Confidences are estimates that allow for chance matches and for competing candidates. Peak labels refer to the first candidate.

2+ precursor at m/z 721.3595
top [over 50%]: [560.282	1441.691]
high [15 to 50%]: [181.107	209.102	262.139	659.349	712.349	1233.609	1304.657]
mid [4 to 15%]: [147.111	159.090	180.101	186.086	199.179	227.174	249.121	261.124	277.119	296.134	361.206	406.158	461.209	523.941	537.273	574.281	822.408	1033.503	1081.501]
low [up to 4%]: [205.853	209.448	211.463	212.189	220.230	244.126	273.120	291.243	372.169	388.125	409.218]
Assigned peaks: y1 +K at 147.11 | y2 +D at 262.14 | y3 +V at 361.21 | y9 at 1033.50 | y11 +SI at 1233.61 | y12 +A at 1304.66 | b2 +HA at 209.10 | b3 +S at 296.13 | b4 +I at 409.22 | b5 +Q at 537.27 | b10 at 1081.50 | y2-18 at 244.13 | a2 at 181.11 | p-18^2 at 712.35
Top candidate: HASIQMNVAEVDK
Certainty: 0.99
Formula: C60H100N18O21S
Calculated monoisotopic mass: 1440.7031 Da
Mass error: +0.9 ppm
Bond coverage: 8 of 12
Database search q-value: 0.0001
Taxon: Homo sapiens
Specificity: one end was not made by the enzyme
Order not fixed by the main ion series: M6-E10

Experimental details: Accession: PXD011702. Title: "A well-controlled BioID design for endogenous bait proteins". The biological material was derived from Homo sapiens. Recorded for this sample: strain: HCT116; material: cells; treatment: doxorubicin and biotin; dose: doxorubicin 1 µM; biotin 50 µM; time: 24 h; medium: McCoy's 5A with dialyzed FBS; extract: streptavidin enrichment of biotinylated proteins. The protein sample was treated with trypsin for digestion. The mass spectrometer used for acquisition was Q Exactive. Processing: isotope clusters collapsed and converted to charge 1; other peaks left as measured.